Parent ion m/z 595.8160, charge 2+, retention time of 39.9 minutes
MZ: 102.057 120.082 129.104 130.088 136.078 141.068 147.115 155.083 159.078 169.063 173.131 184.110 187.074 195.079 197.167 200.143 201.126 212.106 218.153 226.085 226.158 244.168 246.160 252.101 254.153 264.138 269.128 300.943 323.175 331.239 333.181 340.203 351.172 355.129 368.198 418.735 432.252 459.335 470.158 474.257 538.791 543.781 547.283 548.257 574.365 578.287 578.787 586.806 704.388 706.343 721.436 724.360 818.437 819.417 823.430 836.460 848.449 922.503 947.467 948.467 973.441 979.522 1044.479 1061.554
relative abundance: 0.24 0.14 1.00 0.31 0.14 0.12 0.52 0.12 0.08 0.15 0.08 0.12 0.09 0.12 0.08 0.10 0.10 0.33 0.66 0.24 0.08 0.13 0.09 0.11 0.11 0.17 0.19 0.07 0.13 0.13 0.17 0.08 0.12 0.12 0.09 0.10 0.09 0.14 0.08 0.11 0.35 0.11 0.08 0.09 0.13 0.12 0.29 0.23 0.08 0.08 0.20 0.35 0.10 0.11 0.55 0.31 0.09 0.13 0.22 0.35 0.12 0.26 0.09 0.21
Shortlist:
- NPGVVEYVDAK (0.99)
Modifications: none; Monoisotopic mass: 1189.5979 Da; Mass error: +16.4 ppm; Bond coverage: 9 of 10; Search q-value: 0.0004; Measured neutral mass: 1189.617 Da; Residues whose order the peaks leave open: E6-Y7
Ions assigned:
mz,ion
102.057,imm. E
129.104,y1-H2O
130.088,y1-NH3
136.078,imm. Y
147.115,y1
155.083,internal-PG
159.078,internal-DA-CO
184.110,a2
187.074,internal-DA
195.079,b2-NH3
200.143,y2-H2O
201.126,y2-NH3
212.106,b2
218.153,y2
252.101,b3-NH3
254.153,internal-PGV
269.128,b3
333.181,y3
340.203,a4
351.172,b4-NH3
368.198,b4
432.252,y4
538.791,y10++
578.287,y5-NH3
586.806,p-H2O++
706.343,y6-H2O
724.360,y6
823.430,y7
922.503,y8
979.522,y9

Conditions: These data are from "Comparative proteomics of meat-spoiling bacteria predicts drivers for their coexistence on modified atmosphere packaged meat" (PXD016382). Proteolytic enzyme: trypsin. Spectra from Q Exactive HF-X, fragmentation method HCD.